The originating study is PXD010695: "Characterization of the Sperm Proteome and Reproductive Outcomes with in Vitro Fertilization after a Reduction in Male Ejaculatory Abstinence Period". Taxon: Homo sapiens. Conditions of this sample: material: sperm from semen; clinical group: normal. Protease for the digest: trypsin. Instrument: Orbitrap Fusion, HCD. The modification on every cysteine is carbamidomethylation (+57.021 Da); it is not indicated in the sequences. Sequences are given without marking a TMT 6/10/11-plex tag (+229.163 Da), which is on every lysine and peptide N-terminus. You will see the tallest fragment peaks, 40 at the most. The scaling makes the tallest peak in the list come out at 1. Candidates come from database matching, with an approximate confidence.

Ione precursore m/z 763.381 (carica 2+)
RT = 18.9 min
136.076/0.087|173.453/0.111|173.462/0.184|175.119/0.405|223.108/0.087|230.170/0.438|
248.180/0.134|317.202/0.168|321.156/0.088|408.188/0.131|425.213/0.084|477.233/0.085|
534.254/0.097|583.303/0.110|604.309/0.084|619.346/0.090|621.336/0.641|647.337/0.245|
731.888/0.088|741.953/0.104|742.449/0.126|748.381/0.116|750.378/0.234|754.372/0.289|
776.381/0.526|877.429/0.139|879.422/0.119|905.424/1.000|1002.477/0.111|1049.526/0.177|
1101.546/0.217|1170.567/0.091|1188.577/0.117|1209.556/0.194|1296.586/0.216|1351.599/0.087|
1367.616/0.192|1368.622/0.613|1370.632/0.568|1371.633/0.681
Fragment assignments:
175.119,y1
425.213,y3
621.336,y5
750.378,y6
879.422,y7
1049.526,y9
1209.556,y10
317.202,b1
477.233,b2
534.254,b3
647.337,b4
776.381,b5
905.424,b6
1002.477,b7
1101.546,b8
1188.577,b9
321.156,y2-NH3
408.188,y3-NH3
604.309,y5-NH3
1170.567,b9-H2O
619.346,a4
748.381,a5
877.429,a6
754.372,precursor-H2O²⁺
136.076,imm(Y)
230.170,cleaved tag
Putative peptide: SCGLEEPVSYR
ID confidence: near certain, 99%
Monoisotopic mass: 1524.7445 Da
Explained intensity: 64%
Backbone bonds with an ion: 10 of 10
From protein: Sperm acrosome membrane-associated protein 4 (SPACA4, Q8TDM5)
Taxon: Homo sapiens
Precursor neutral mass: 1524.747 Da